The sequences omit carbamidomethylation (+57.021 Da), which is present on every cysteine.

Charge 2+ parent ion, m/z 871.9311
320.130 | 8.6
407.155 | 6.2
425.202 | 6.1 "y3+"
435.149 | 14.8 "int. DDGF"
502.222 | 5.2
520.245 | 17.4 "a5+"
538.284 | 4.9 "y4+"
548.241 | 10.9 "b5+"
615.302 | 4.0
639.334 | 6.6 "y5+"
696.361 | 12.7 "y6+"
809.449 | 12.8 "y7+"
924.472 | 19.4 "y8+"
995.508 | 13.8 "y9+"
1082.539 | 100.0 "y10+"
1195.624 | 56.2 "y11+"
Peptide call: LDDGFISADLGTLDYK 0.99
Calculated mass: 1741.8410 Da
Precursor mass error: +3.8 ppm
Backbone bonds with an ion: 9 of 15
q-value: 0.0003
Residues the ladder does not order: L1-F5, D14-K16

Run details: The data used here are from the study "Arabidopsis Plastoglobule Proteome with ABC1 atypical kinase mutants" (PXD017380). The sample material stems from Arabidopsis thaliana. Sample conditions: strain: Col-0; time: 2.5 weeks growth; medium: soil, 16 hour photoperiod. For digestion, trypsin was used. Instrument: Q Exactive.